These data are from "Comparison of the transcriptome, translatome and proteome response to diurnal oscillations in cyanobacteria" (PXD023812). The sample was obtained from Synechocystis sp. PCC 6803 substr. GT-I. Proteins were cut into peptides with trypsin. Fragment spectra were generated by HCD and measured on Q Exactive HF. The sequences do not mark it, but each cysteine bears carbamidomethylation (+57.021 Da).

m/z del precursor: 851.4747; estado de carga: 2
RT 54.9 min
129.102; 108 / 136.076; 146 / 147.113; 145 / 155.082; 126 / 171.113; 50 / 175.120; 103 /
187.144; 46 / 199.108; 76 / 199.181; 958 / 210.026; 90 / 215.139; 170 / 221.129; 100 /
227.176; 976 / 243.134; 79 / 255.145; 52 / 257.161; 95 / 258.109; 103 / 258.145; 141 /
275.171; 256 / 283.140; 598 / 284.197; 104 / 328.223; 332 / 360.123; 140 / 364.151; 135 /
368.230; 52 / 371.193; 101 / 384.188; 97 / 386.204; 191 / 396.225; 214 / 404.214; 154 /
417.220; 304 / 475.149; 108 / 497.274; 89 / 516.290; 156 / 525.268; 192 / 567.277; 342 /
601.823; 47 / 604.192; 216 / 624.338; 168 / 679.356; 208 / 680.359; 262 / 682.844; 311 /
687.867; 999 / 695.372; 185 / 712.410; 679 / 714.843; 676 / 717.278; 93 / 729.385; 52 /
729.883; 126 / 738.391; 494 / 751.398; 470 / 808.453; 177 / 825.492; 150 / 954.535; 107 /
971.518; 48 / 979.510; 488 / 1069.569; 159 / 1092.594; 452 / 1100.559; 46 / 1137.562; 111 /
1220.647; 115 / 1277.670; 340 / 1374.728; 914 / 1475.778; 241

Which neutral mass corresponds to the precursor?
Computed: 1700.935 Da. Method: (m/z − 1.00728) × 2.

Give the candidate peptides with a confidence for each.
LITPGQLEVALYEQK - 99%

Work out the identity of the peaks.
129.102: y1-H2O
136.076: imm(Y)
147.113: y1
155.082: PG internal
171.113: VA internal
187.144: IT-CO internal
199.108: TP internal
199.181: a2
215.139: IT internal
227.176: b2
243.134: LE internal
257.161: y2-H2O
258.109: EQ internal
258.145: y2-NH3
275.171: y2
283.140: PGQ internal
284.197: VAL internal
328.223: b3
371.193: QLE internal
384.188: TPGQ internal
386.204: y3-H2O
396.225: PGQL internal
404.214: y3
417.220: y7-NH3²⁺
525.268: PGQLE internal
567.277: y4
601.823: y10-H2O²⁺
624.338: PGQLEV internal
679.356: y12-NH3²⁺
680.359: y5
687.867: y12²⁺
729.385: y13-H2O²⁺
729.883: y13-NH3²⁺
738.391: y13²⁺
751.398: y6
979.510: y8
1092.594: y9
1220.647: y10
1277.670: y11
1374.728: y12
1475.778: y13

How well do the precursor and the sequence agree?
Theory gives m/z 851.4747; the error is then 0.0 ppm.

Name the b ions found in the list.
b2 and b3.

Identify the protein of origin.
Sll0547 protein (sll0547, Q55396), residues 17 to 31.